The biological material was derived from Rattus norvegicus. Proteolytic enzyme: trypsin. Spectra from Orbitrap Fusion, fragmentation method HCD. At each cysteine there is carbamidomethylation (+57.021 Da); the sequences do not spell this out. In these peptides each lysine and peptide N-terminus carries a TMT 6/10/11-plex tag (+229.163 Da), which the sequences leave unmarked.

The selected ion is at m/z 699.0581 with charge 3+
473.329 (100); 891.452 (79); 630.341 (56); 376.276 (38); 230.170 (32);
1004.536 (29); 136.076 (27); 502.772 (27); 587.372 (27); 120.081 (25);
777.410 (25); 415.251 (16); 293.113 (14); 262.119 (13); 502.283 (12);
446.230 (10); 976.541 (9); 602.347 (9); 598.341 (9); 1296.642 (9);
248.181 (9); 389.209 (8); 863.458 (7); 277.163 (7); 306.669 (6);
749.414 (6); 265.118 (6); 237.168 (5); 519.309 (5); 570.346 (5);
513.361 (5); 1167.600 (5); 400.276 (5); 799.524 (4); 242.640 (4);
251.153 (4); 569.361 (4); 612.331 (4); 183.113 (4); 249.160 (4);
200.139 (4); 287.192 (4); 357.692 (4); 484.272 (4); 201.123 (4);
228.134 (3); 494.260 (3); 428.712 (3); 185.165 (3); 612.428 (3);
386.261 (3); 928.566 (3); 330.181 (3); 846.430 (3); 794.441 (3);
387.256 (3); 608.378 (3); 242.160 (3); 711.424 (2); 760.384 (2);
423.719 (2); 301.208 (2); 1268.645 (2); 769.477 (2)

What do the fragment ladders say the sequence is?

The precursor m/z of 699.0581 at charge 3+ translates to a neutral mass of 2094.152 Da.

From a start of water plus a proton (19.018), the y ions read from the C-terminal end:
y1 376.276: +357.258 = K(+229.16)
y2 473.329: +97.053 = P
y3 587.372: +114.043 = N
y5 799.524: +212.152 = a gap, perhaps L/I + V
y6 928.566: +129.042 = E
From the end of the y ladder to the whole peptide (MH+): 1166.59 = a gap of unknown composition

The b-ion series, read from the N-terminus, with a start of 1.007 (one proton):
b1 287.192: +286.185 = G with the terminal +229.16
b2 415.251: +128.059 = Q
b3 502.283: +87.032 = S
b4 630.341: +128.058 = Q
b5 777.410: +147.069 = F
b6 891.452: +114.042 = N
b7 1004.536: +113.084 = L/I
b8 1167.600: +163.064 = Y
b9 1296.642: +129.042 = E

Putting the steps together: GQSQFNLYE(212.152 Da)NPK. This is not a full sequence. Each L may be isoleucine.

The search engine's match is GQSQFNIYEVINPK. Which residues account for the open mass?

VI weighs 212.152, for the gap of 212.152.
Calculated mass 2094.152 Da; observed 2094.152 Da.

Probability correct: 99%
Peaks accounted for:
120.081: Imm-F
136.076: Imm-Y
200.139: NI-CO internal
228.134: NI internal
230.170: intact tag
237.168: y(2) 2+
262.119: FN internal
265.118: YE-CO internal
287.192: b(1)
293.113: YE internal
376.276: y(1)
387.256: a(2)
415.251: b(2)
473.329: y(2)
484.272: b(3)-H2O
502.283: b(3)
569.361: y(3)-H2O
570.346: y(3)-NH3
587.372: y(3)
602.347: a(4)
612.331: b(4)-H2O
630.341: b(4)
749.414: a(5)
760.384: b(5)-NH3
777.410: b(5)
799.524: y(5)
863.458: a(6)
891.452: b(6)
928.566: y(6)
976.541: a(7)
1004.536: b(7)
1167.600: b(8)
1268.645: a(9)
1296.642: b(9)